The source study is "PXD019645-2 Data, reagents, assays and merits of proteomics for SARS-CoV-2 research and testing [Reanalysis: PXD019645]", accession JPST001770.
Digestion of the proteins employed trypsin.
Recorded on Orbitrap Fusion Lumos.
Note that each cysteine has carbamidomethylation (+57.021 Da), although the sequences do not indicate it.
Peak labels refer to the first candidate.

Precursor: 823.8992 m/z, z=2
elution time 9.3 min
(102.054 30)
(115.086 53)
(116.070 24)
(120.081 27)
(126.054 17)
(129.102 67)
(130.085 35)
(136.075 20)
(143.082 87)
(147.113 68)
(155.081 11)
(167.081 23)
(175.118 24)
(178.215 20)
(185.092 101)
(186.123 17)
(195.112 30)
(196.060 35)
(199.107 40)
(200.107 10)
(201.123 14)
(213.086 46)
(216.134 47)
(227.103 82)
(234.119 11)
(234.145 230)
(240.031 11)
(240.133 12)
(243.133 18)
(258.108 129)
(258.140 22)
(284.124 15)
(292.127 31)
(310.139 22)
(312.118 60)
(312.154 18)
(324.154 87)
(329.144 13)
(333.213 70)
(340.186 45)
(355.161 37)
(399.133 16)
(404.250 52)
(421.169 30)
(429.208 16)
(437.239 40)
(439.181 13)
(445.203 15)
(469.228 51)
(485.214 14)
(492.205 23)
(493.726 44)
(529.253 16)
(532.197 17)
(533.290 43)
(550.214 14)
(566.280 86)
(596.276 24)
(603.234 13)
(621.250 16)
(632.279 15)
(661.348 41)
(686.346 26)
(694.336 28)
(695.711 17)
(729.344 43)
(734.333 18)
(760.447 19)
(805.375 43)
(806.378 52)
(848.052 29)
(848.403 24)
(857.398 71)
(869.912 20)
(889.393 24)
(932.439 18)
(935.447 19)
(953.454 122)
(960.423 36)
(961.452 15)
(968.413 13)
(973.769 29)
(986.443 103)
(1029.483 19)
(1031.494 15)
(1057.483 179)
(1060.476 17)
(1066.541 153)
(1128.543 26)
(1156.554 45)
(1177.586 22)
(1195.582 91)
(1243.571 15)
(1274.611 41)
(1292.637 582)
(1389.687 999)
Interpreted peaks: 1389.69 y12, 1292.64 y11, 234.15 y2, 1066.54 y9, 258.11 b3, 953.45 y8, 986.44 b9, 185.09 internal DP-CO, 1195.58 y10, 324.15 internal PPE, 143.08 b2, 566.28 internal PPELE, 227.10 internal PE, 333.21 y3, 147.11 y1, 129.10 y1-H2O, 115.09 a2, 404.25 y4, 469.23 internal PELE, 216.13 y2-H2O, 213.09 internal DP, 340.19 internal PEL, 805.38 b8-H2O, 729.34 internal PPELEY, 533.29 y5, 661.35 y6, 437.24 internal PPEL, 199.11 internal PE-CO, 355.16 b4, 130.09 y1-NH3, 292.13 internal YQ, 102.05 immonium E, 421.17 internal EYQ, 195.11 internal PP, 694.34 b7, 686.35 y12-H2O++, 492.21 internal YQEA, 310.14 internal DPP, 136.08 immonium Y, 935.45 y8-H2O, 243.13 internal EL, 284.12 internal ADP, 550.21 internal EYQE, 439.18 internal DPPE, 329.14 internal QEA
Proposed sequence: AADPPELEYQEAVSK
Probability correct: 99%
Elemental formula: C72H111N17O27 | Monoisotopic mass: 1645.7835 Da | Precursor error: +0.2 ppm | Matched intensity: 75% | Cleavages seen: 12 of 14 | Neutral mass: 1645.784 Da